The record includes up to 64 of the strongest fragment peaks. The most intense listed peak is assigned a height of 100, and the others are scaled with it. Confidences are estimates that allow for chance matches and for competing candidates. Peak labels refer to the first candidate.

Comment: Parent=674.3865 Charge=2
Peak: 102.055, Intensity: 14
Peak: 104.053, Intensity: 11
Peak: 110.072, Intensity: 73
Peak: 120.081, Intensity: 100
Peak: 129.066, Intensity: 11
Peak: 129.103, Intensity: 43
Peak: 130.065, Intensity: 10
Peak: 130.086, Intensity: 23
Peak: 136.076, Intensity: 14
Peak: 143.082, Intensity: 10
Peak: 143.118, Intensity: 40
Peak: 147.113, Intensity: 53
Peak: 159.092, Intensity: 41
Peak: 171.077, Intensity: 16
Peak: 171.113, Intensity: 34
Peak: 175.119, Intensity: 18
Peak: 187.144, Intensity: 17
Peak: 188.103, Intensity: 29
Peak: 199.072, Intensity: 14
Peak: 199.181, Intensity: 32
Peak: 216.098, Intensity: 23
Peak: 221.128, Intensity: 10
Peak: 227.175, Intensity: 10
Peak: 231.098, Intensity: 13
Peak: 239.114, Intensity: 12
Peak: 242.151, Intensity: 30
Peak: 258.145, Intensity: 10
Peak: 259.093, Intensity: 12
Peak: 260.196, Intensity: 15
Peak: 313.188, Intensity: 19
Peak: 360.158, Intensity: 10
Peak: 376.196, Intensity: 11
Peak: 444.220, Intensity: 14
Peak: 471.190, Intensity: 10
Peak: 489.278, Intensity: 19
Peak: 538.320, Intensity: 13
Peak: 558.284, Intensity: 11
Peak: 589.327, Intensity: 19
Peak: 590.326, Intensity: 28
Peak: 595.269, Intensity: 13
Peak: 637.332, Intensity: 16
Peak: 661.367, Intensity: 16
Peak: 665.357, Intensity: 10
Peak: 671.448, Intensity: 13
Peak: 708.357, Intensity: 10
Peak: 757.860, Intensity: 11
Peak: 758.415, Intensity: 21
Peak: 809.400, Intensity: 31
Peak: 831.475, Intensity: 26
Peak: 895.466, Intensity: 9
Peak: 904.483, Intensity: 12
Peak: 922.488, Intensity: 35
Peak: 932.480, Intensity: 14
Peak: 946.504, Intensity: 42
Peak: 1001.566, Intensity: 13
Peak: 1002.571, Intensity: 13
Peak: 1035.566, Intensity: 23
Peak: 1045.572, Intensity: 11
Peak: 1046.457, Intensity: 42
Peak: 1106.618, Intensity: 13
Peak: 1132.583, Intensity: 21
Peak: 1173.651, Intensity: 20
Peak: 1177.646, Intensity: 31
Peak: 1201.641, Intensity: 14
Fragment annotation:
147.113 → y1
595.269 → y5
708.357 → y6
809.400 → y7
922.488 → y8
1035.566 → y9
1106.618 → y10
1177.646 → y11
589.327 → y11 2+
171.113 → b2
242.151 → b3
313.188 → b4
1001.566 → b10
1201.641 → b12
129.103 → y1-H2O
130.086 → y1-NH3
258.145 → y2-H2O
904.483 → y8-H2O
143.118 → a2
1173.651 → a12
102.055 → imm E
1002.571 → b10 iso1
Best match: AVAALLTIPEAEK, carrying a sodium ion in place of a proton (+21.982 Da) at an undetermined site (confidence 0.90)
Protein's organism: Homo sapiens
Measured neutral mass: 1346.758 Da

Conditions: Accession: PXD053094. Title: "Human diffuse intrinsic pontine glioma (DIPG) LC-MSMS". Source organism: Homo sapiens. Digestion: trypsin. MS2 spectra: HCD, acquired on Q Exactive HF.